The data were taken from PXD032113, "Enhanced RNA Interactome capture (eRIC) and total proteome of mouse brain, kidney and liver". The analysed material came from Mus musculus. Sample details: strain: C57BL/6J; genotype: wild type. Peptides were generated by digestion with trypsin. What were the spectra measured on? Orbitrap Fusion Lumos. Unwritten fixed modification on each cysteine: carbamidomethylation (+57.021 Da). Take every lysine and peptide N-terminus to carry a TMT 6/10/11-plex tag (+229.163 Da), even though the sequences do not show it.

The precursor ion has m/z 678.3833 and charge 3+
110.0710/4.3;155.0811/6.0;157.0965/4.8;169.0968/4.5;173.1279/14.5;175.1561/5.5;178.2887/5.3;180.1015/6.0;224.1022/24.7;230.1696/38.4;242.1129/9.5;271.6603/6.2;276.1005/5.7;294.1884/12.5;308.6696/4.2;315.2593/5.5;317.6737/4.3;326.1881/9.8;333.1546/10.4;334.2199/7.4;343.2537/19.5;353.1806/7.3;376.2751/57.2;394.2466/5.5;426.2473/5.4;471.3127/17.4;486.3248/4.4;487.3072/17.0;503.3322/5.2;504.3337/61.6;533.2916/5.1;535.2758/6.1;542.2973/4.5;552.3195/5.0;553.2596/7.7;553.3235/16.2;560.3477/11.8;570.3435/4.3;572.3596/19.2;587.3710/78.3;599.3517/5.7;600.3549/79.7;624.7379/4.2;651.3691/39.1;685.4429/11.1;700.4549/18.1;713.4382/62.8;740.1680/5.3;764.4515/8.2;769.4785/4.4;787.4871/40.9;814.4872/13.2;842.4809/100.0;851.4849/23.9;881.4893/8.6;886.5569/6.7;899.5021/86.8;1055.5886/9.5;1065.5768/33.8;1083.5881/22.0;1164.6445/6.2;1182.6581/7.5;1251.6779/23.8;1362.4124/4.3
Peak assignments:
376.2751  y_1 +K
504.3337  y_2 +Q
651.3691  y_3 +M(+15.99)
326.1881  y_3²⁺
764.4515  y_4 +I
851.4849  y_5 +S
426.2473  y_5²⁺
343.2537  b_1 +L
471.3127  b_2 +Q
600.3549  b_3 +E
713.4382  b_4 +L
842.4809  b_5 +E
899.5021  b_6 +G
1083.5881  b_8 +PS
1182.6581  b_9 +V
486.3248  y_2-H2O
487.3072  y_2-NH3
587.3710  y_3-CH4SO
294.1884  y_3-CH4SO²⁺
317.6737  y_3-NH3²⁺
700.4549  y_4-CH4SO
787.4871  y_5-CH4SO
394.2466  y_5-CH4SO²⁺
886.5569  y_6-CH4SO
881.4893  b_6-H2O
1065.5768  b_8-H2O
1164.6445  b_9-H2O
1251.6779  b_10-H2O
315.2593  a_1
572.3596  a_3
685.4429  a_4
814.4872  a_5
1055.5886  a_8
155.0811  internal GP
224.1022  internal GPS-H2O
242.1129  internal GPS
276.1005  internal M(+15.99)Q
230.1696  cleaved tag
Match: LQELEGPSVSIM(+15.99)QK
Conf.: 0.99
Elemental formula: C83[13C]8H155N19[15N]2O28S; Explained intensity: 86%; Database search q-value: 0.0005; Source protein: Collagen alpha-1(XIV) chain (Col14a1, Q80X19); Protein positions: 992-1005; Residues whose order the peaks leave open: P7-S8